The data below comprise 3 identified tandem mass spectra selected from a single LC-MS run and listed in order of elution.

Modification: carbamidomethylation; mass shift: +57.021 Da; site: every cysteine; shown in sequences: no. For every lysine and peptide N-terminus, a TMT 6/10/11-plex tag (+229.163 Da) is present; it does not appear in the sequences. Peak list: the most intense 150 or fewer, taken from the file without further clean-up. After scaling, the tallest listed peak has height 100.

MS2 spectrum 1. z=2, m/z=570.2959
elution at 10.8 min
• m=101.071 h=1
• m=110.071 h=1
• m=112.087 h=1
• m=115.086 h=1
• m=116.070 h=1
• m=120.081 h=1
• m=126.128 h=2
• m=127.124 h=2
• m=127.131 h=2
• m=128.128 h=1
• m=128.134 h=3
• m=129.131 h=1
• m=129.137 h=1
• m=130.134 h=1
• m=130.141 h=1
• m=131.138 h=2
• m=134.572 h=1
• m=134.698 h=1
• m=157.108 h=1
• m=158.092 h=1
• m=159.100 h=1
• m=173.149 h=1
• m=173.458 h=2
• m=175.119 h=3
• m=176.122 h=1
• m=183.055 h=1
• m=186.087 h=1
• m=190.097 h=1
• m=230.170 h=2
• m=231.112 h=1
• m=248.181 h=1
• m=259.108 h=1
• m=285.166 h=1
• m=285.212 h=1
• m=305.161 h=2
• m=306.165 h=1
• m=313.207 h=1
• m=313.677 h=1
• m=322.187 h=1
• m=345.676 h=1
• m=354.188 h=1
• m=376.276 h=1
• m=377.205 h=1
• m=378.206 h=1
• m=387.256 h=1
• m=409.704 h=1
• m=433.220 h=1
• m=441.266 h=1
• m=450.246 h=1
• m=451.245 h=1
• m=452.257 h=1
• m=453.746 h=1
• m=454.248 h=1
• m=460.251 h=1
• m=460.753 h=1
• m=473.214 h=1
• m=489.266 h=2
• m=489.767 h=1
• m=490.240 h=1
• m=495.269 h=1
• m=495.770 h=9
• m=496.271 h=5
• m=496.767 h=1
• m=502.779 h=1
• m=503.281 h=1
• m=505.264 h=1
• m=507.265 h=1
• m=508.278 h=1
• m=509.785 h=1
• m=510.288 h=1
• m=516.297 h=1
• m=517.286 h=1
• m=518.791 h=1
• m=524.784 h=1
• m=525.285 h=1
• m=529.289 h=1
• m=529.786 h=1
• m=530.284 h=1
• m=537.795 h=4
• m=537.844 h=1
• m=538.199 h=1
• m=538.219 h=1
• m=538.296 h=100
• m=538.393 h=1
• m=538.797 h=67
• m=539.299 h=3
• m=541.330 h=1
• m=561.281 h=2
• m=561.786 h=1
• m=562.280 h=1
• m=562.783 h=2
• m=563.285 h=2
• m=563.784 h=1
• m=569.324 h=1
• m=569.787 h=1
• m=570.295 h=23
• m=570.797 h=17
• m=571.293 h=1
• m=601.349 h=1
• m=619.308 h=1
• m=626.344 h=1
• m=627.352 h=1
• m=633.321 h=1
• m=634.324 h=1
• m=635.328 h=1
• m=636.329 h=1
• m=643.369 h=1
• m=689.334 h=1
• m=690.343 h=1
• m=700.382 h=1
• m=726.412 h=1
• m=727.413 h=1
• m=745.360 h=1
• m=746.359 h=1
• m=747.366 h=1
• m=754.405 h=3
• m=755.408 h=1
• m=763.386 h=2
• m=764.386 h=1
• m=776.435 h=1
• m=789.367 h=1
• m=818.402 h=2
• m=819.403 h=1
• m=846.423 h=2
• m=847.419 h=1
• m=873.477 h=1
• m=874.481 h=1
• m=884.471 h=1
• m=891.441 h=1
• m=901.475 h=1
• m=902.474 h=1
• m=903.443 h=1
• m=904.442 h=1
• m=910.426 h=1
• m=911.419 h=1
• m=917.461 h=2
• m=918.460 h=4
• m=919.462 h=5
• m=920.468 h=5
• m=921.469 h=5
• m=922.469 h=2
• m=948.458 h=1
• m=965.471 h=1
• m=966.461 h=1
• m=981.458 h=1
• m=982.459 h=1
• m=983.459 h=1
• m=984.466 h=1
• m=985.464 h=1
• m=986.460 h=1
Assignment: M(+15.99)QQGQFR 90%
Cleavages seen: 6 of 6
Protein: RIB43A-like with coiled-coils protein 1 (RIBC1, Q8N443)
Peak assignments: 175.119 is y(1)+, 322.187 is y(2)+, 450.246 is y(3)+, 507.265 is y(4)+, 635.328 is y(5)+, 763.386 is y(6)+, 377.205 is b(1)+, 505.264 is b(2)+, 633.321 is b(3)+, 690.343 is b(4)+, 818.402 is b(5)+, 965.471 is b(6)+, 157.108 is y(1)-H2O+, 158.092 is y(1)-NH3+, 305.161 is y(2)-NH3+, 433.220 is y(3)-NH3+, 490.240 is y(4)-NH3+, 746.359 is y(6)-NH3+, 441.266 is b(2)-CH4SO+, 569.324 is b(3)-CH4SO+, 626.344 is b(4)-CH4SO+, 754.405 is b(5)-CH4SO+, 901.475 is b(6)-CH4SO+, 948.458 is b(6)-NH3+, 538.296 is prec-CH4SO++, 561.281 is prec-H2O++, 570.295 is prec++, 101.071 is Imm-Q, 112.087 is Imm-R-NH3, 120.081 is Imm-F, 230.170 is whole tag, 126.128 is tag reporter, 127.124 is tag reporter, 127.131 is tag reporter, 128.128 is tag reporter, 128.134 is tag reporter, 129.131 is tag reporter, 129.137 is tag reporter, 130.134 is tag reporter, 130.141 is tag reporter, 131.138 is tag reporter, 176.122 is y(1)+ iso1, 306.165 is y(2)-NH3+ iso1, 538.797 is prec-CH4SO++ iso1, 539.299 is prec-CH4SO++ iso2, 561.786 is prec-H2O++ iso1, 570.797 is prec++ iso1, 571.293 is prec++ iso2, 627.352 is b(4)-CH4SO+ iso1, 634.324 is b(3)+ iso1, 636.329 is y(5)+ iso1, 747.366 is y(6)-NH3+ iso1, 755.408 is b(5)-CH4SO+ iso1, 764.386 is y(6)+ iso1, 819.403 is b(5)+ iso1, 902.474 is b(6)-CH4SO+ iso1

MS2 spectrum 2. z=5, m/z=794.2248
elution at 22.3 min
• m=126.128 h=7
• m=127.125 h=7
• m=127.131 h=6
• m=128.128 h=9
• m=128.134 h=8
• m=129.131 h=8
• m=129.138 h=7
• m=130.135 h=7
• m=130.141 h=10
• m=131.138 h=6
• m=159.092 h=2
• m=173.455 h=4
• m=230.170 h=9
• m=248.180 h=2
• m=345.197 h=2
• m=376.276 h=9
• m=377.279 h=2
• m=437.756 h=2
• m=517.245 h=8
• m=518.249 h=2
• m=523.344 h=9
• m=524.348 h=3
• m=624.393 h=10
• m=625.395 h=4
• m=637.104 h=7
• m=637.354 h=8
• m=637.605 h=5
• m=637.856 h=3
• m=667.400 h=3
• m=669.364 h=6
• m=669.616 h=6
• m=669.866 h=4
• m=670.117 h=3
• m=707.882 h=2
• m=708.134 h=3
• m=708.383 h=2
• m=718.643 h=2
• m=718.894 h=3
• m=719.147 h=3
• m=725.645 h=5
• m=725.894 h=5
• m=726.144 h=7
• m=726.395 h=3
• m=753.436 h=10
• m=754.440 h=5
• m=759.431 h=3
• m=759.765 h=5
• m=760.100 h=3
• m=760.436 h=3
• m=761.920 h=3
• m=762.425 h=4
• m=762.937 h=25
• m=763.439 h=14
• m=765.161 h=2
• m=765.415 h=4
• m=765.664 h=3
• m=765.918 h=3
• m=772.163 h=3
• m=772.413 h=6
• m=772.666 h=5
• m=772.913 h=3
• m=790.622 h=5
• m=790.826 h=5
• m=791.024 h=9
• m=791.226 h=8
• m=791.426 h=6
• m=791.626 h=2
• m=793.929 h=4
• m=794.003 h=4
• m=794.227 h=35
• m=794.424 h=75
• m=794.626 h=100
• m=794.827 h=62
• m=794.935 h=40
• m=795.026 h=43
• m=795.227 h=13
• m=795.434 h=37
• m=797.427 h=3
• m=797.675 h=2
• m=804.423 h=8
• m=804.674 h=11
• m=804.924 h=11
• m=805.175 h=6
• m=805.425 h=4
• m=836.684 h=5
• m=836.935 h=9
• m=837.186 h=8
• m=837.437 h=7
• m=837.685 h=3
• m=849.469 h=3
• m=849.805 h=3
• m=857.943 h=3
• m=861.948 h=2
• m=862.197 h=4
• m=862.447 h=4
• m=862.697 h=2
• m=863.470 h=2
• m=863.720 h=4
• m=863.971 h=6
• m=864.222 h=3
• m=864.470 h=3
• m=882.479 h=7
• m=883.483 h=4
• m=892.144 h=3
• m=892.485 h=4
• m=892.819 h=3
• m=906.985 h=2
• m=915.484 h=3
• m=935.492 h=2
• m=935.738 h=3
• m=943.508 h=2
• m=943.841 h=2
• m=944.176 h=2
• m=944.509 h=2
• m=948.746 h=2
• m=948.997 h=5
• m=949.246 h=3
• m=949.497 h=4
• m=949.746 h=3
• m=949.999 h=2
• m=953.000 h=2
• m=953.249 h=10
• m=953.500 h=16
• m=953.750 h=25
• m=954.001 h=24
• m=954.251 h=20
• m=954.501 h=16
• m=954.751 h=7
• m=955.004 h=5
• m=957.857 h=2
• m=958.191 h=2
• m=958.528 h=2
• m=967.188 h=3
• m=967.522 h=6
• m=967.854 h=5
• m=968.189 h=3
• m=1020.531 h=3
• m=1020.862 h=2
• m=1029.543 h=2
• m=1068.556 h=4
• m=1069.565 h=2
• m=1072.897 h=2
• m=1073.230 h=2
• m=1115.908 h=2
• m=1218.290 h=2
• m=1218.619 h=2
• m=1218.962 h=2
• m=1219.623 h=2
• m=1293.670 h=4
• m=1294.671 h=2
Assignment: DGDKPEETQGKAEKDEPGAWEETFK 99%
Cleavages seen: 11 of 24
Protein: Neutral alpha-glucosidase AB (GANAB, Q14697)
Peak assignments: 376.276 is y(1)+, 523.344 is y(2)+, 624.393 is y(3)+, 753.436 is y(4)+, 882.479 is y(5)+, 1068.556 is y(6)+, 1293.670 is y(9)+, 345.197 is b(1)+, 517.245 is b(3)+, 437.756 is b(4)++, 892.144 is b(16)+++, 943.508 is b(18)+++, 967.188 is b(19)+++, 790.622 is prec-H2O^5, 790.826 is prec-NH3^5, 794.227 is prec^5, 159.092 is Imm-W, 230.170 is whole tag, 126.128 is tag reporter, 127.125 is tag reporter, 127.131 is tag reporter, 128.128 is tag reporter, 128.134 is tag reporter, 129.131 is tag reporter, 129.138 is tag reporter, 130.135 is tag reporter, 130.141 is tag reporter, 131.138 is tag reporter, 377.279 is y(1)+ iso1, 518.249 is b(3)+ iso1, 524.348 is y(2)+ iso1, 625.395 is y(3)+ iso1, 754.440 is y(4)+ iso1, 791.024 is prec-NH3^5 iso1, 791.226 is prec-NH3^5 iso2, 791.426 is prec-NH3^5 iso3, 794.424 is prec^5 iso1, 794.626 is prec^5 iso2, 794.827 is prec^5 iso3, 883.483 is y(5)+ iso1, 892.485 is b(16)+++ iso1, 892.819 is b(16)+++ iso2, 943.841 is b(18)+++ iso1, 944.176 is b(18)+++ iso2, 944.509 is b(18)+++ iso3, 967.522 is b(19)+++ iso1, 967.854 is b(19)+++ iso2, 968.189 is b(19)+++ iso3, 1069.565 is y(6)+ iso1, 1294.671 is y(9)+ iso1

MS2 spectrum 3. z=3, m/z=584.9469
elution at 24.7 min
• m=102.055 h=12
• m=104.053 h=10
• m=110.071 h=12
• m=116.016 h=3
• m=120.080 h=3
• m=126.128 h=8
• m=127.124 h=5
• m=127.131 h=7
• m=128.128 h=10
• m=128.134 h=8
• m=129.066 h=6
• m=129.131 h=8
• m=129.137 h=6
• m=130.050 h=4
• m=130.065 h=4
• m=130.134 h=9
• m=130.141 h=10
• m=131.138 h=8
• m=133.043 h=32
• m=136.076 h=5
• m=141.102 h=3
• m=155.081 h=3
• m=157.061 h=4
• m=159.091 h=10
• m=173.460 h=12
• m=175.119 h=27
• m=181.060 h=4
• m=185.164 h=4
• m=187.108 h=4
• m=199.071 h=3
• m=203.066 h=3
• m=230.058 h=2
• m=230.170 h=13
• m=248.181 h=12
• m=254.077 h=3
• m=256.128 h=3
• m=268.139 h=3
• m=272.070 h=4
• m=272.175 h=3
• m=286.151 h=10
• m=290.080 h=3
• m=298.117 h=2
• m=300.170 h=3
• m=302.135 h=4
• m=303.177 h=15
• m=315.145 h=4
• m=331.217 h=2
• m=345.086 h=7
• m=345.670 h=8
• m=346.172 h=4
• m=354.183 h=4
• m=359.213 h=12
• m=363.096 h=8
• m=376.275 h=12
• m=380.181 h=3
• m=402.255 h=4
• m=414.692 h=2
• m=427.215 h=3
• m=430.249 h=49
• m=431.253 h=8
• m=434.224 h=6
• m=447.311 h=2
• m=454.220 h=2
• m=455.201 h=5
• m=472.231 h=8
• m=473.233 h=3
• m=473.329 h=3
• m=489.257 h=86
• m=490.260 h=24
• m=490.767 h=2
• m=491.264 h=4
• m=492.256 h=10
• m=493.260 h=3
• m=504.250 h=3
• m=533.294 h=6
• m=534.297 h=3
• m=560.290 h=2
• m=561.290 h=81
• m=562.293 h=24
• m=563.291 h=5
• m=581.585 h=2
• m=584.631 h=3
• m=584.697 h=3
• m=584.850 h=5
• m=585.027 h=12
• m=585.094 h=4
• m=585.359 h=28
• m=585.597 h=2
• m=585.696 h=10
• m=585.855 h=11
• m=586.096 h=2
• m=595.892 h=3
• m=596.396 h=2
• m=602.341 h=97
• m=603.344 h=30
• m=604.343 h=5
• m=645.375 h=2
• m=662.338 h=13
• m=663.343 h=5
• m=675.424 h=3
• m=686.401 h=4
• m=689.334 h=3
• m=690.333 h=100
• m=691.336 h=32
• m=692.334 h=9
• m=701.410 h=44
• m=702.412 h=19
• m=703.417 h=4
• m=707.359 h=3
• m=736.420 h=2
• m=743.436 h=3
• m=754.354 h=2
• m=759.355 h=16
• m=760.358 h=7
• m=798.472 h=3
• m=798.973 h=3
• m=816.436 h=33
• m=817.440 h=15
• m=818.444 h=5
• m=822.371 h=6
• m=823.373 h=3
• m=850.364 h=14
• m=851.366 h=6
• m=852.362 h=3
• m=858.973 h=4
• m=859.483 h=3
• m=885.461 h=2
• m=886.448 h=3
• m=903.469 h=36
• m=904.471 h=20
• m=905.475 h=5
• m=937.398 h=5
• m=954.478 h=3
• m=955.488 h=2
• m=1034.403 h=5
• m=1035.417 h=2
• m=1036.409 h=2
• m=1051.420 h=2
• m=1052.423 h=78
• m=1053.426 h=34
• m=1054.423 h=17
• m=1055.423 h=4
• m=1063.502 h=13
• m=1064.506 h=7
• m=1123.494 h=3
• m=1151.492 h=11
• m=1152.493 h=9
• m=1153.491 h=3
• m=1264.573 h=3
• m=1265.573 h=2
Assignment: EAMECSDVIWQR 99%
Cleavages seen: 11 of 11
Protein: LanC-like protein 2 (LANCL2, Q9NS86)
Peak assignments: 175.119 is y(1)+, 303.177 is y(2)+, 489.257 is y(3)+, 602.341 is y(4)+, 701.410 is y(5)+, 816.436 is y(6)+, 903.469 is y(7)+, 1063.502 is y(8)+, 359.213 is b(1)+, 430.249 is b(2)+, 561.290 is b(3)+, 690.333 is b(4)+, 850.364 is b(5)+, 937.398 is b(6)+, 1052.423 is b(7)+, 1151.492 is b(8)+, 1264.573 is b(9)+, 286.151 is y(2)-NH3+, 472.231 is y(3)-NH3+, 885.461 is y(7)-H2O+, 886.448 is y(7)-NH3+, 1034.403 is b(7)-H2O+, 331.217 is a(1)+, 402.255 is a(2)+, 533.294 is a(3)+, 662.338 is a(4)+, 822.371 is a(5)+, 1123.494 is a(8)+, 203.066 is internal-SD, 272.070 is internal-EC-H2O, 272.175 is internal-IW-CO, 290.080 is internal-EC, 300.170 is internal-IW, 302.135 is internal-SDV, 315.145 is internal-WQ, 345.086 is internal-CSD-H2O, 363.096 is internal-CSD, 102.055 is Imm-E, 104.053 is Imm-M, 133.043 is Imm-C(cam), 159.091 is Imm-W, 230.170 is whole tag, 126.128 is tag reporter, 127.124 is tag reporter, 127.131 is tag reporter, 128.128 is tag reporter, 128.134 is tag reporter, 129.131 is tag reporter, 129.137 is tag reporter, 130.134 is tag reporter, 130.141 is tag reporter, 131.138 is tag reporter, 431.253 is b(2)+ iso1, 473.233 is y(3)-NH3+ iso1, 490.260 is y(3)+ iso1, 491.264 is y(3)+ iso2, 534.297 is a(3)+ iso1, 562.293 is b(3)+ iso1, 603.344 is y(4)+ iso1, 604.343 is y(4)+ iso2, 663.343 is a(4)+ iso1, 691.336 is b(4)+ iso1, 692.334 is b(4)+ iso2, 702.412 is y(5)+ iso1, 703.417 is y(5)+ iso2, 817.440 is y(6)+ iso1, 818.444 is y(6)+ iso2, 823.373 is a(5)+ iso1, 851.366 is b(5)+ iso1, 852.362 is b(5)+ iso2, 904.471 is y(7)+ iso1, 905.475 is y(7)+ iso2, 1053.426 is b(7)+ iso1, 1054.423 is b(7)+ iso2, 1055.423 is b(7)+ iso3, 1064.506 is y(8)+ iso1, 1152.493 is b(8)+ iso1, 1153.491 is b(8)+ iso2, 1265.573 is b(9)+ iso1

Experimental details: This one is from Homo sapiens. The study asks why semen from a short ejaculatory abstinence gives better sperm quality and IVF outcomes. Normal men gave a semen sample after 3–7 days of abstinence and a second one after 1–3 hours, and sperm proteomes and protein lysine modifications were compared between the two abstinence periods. The sample: material: sperm from semen; clinical group: normal. Digest: trypsin. Mass spectrometer: Orbitrap Fusion. Fragmentation method: HCD.